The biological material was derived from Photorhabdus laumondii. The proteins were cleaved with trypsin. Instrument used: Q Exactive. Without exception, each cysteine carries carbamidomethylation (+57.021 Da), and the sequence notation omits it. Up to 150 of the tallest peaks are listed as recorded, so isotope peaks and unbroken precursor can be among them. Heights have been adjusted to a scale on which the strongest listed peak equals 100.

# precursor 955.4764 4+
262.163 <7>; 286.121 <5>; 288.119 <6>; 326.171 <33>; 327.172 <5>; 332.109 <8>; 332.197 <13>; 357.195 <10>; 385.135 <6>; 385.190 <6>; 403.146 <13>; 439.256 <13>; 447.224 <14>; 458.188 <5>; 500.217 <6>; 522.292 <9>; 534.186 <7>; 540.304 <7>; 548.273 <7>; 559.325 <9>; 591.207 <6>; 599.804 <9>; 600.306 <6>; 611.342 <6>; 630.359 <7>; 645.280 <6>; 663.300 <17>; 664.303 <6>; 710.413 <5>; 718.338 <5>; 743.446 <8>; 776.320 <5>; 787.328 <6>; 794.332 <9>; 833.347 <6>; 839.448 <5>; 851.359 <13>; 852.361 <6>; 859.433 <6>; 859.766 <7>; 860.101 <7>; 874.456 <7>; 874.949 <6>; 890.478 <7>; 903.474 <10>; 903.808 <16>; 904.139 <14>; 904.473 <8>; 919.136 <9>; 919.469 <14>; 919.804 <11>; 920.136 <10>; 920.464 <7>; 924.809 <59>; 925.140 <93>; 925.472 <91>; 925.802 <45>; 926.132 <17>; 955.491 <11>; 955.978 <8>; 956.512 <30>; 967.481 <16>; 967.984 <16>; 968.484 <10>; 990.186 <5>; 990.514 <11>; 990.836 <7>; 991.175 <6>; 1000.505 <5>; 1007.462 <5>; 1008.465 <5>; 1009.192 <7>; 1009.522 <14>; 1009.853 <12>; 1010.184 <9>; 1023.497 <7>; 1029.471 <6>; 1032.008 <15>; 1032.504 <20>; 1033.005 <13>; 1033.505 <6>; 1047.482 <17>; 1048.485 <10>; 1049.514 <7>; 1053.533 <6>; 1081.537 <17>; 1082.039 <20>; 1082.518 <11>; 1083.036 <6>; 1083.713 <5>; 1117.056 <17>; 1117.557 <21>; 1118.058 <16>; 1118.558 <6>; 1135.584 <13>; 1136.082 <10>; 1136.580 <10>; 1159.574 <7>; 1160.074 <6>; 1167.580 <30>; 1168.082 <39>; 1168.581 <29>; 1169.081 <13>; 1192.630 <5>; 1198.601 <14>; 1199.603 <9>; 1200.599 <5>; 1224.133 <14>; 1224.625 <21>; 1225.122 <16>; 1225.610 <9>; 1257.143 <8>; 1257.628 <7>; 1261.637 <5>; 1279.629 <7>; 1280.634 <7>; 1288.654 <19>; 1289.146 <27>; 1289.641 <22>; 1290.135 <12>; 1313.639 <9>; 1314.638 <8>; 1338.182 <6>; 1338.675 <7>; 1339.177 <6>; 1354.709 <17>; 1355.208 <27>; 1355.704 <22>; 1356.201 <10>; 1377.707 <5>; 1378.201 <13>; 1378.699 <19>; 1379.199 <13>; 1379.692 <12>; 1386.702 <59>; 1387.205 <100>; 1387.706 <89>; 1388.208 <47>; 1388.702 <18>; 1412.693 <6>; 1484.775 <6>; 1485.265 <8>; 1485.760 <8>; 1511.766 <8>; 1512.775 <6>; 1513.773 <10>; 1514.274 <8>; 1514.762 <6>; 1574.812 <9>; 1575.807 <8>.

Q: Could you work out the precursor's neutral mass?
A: Computed: 3817.876 Da. Method: (m/z − 1.00728) × 4.

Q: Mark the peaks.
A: y26++ isotope = 1387.21, y26+++ isotope = 925.14, y26+++ 2nd isotope = 925.47, y26++ 2nd isotope = 1387.71, y26++ = 1386.70, y26+++ = 924.81, y26++ 3rd isotope = 1388.21, y26+++ 3rd isotope = 925.80, y22++ isotope = 1168.08, int PVE = 326.17, y22++ = 1167.58, y22++ 2nd isotope = 1168.58, y26-CH4SO++ isotope = 1355.21, y24++ isotope = 1289.15, y26-CH4SO++ 2nd isotope = 1355.70, y24++ 2nd isotope = 1289.64, y21++ isotope = 1117.56, y23++ isotope = 1224.63, y20++ isotope = 1082.04, y19++ isotope = 1032.50, y24++ = 1288.65, y26-NH3++ isotope = 1378.70, y26-CH4SO++ = 1354.71, b6 = 663.30, b10 = 1047.48, y20++ = 1081.54, y21++ = 1117.06, y18++ = 967.48, y23++ 2nd isotope = 1225.12, y18++ isotope = 967.98, y21++ 2nd isotope = 1118.06, y19++ = 1032.01, y29+++ isotope = 1009.52, b4 = 447.22, y23++ = 1224.13, y11 = 1198.60, b8 = 851.36, y26-NH3++ 2nd isotope = 1379.20, b3 = 332.20, int PVEI = 439.26, y22++ 3rd isotope = 1169.08, int ADTD = 403.15, y19++ 2nd isotope = 1033.01, y26-NH3++ = 1378.20, y22-CH4SO++ = 1135.58, y29+++ 2nd isotope = 1009.85, y26-NH3++ 3rd isotope = 1379.69, y24++ 3rd isotope = 1290.14, y28+++ isotope = 990.51, b10 isotope = 1048.49, y22-CH4SO++ 2nd isotope = 1136.58, y22-CH4SO++ isotope = 1136.08, y14 2nd isotope = 1513.77, y18++ 2nd isotope = 968.48, y26-CH4SO++ 3rd isotope = 1356.20, y11 isotope = 1199.60, y23++ 3rd isotope = 1225.61, y5 = 559.33, int PVPVE = 522.29, b7 = 794.33, y29+++ 3rd isotope = 1010.18, y11++ = 599.80, y12 = 1313.64, y7 = 743.45, int DTD = 332.11, y14 = 1511.77, y28++ 2nd isotope = 1485.76, y28++ isotope = 1485.27, y12 isotope = 1314.64, y16++ = 874.46, b5 = 548.27, y24+++ isotope = 859.77, y6 = 630.36, y24+++ 2nd isotope = 860.10, y24-H2O++ = 1279.63, y29+++ = 1009.19, y25++ isotope = 1338.68, y28+++ 2nd isotope = 990.84, int PVEIT = 540.30, y8 = 890.48, y19-NH3++ = 1023.50, b6-H2O = 645.28, b10-H2O = 1029.47, y13 = 1412.69, y19++ 3rd isotope = 1033.51, b8-H2O = 833.35, int PVEITA = 611.34, y14 isotope = 1512.78, b6 isotope = 664.30, y11++ isotope = 600.31, y21++ 3rd isotope = 1118.56, y25++ 2nd isotope = 1339.18, y16++ isotope = 874.95, y14 3rd isotope = 1514.76, int ADT = 288.12, y28++ = 1484.78, b8 isotope = 852.36, y25++ = 1338.18, int MGPV = 385.19, y24+++ = 859.43, y28+++ 3rd isotope = 991.18, y26-H2O++ = 1377.71, y11 2nd isotope = 1200.60, y28+++ = 990.19, int MGP = 286.12, int PVE isotope = 327.17, b7-H2O = 776.32

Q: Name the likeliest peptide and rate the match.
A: FLADTDMGPVPVEITAVEGEHVVVDGNHM[Oxidation]LAGQNLK (secure, 99%)